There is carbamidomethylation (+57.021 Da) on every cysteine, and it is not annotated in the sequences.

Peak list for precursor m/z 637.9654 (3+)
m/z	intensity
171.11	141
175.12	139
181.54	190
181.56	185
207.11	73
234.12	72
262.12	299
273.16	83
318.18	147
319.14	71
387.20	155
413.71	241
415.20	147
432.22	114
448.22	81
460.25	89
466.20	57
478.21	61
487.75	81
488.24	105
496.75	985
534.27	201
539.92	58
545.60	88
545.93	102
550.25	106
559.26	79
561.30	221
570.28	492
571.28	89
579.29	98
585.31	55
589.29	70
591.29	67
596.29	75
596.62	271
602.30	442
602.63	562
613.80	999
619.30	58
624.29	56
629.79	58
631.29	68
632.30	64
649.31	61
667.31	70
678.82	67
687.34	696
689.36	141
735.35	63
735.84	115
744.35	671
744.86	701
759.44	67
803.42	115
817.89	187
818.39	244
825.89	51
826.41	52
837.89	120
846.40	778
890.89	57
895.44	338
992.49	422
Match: LGFNFSFP(ox)CHQTGLDR
How sure: about even
Measured neutral mass: 1910.874 Da
Peak assignments: 175.12: y1 +R; 460.25: y4 +GLD; 561.30: y5 +T; 689.36: y6 +Q; 826.41: y7 +H; 413.71: y7++; 550.25: y9++ +P(ox)C; 667.31: y11++ +SF; 171.11: b2 +LG; 318.18: b3 +F; 432.22: b4 +N; 579.29: b5 +F; 415.20: b4-NH3

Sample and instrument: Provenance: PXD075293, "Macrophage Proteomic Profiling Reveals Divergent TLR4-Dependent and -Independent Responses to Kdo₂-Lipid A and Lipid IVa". Material from Mus musculus was analysed. The digesting enzyme was trypsin. Mass spectrometer: LTQ Orbitrap Elite. Fragmentation method: HCD.